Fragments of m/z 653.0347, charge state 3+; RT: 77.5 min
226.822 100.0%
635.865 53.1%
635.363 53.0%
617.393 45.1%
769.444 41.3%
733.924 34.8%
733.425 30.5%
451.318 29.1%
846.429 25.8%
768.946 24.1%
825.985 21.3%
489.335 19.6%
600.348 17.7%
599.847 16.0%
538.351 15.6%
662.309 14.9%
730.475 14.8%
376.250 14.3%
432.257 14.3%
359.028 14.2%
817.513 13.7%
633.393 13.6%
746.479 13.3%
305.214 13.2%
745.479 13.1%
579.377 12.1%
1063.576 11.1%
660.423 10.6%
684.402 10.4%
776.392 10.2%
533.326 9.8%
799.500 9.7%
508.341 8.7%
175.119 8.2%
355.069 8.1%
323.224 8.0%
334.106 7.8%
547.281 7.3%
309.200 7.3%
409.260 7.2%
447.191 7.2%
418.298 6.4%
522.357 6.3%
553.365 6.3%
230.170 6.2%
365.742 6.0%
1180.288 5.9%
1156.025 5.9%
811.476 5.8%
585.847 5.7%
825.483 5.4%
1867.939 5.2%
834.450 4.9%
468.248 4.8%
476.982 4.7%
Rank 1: [TMTpro]-ALQLSMDLENSK[TMTpro] (confident, 99%)
Mods: a TMTpro tag on the N-terminus and a TMTpro tag on K12; Formula: C72[13C]14H147N17[15N]4O27S; Calculated monoisotopic mass: 1956.0847 Da; Precursor error: -1.2 ppm; Explained intensity: 29%; Cleavages seen: 8 of 11; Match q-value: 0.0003; Protein match: Cell division protein ZapA (Bd1185, Q6MNQ5); Location: 84-95; Taxon: Bdellovibrio bacteriovorus; Precursor neutral mass: 1956.082 Da
Matched peaks: intact tag at 305.21, internal-SMD at 334.11, b1 at 376.25, internal-LSMD at 447.19, y1 at 451.32, b2 at 489.34, y2 at 538.35, b3 at 617.39, y3-NH3 at 635.36, b4 at 730.48, b5-H2O at 799.50, b5 at 817.51, b7 at 1063.58
Looks chimeric with: [TMTpro]-LRPPSQSQAPVALIAIDDASVR, charge 4, m/z 652.87; its peaks: y1 at 175.12, y4 at 432.26, y5 at 547.28, y6 at 662.31, y8 at 846.43

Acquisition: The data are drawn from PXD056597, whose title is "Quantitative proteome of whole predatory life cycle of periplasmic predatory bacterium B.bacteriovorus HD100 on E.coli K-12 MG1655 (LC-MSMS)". Sample: Bdellovibrio bacteriovorus HD100. Conditions of this sample: strain: HD100 and K-12 MG1655; material: cell pellet; genotype: wild type; medium: Ca/HEPES buffer. The protein sample was treated with trypsin for digestion. The experiment used Orbitrap Fusion Lumos as its mass spectrometer.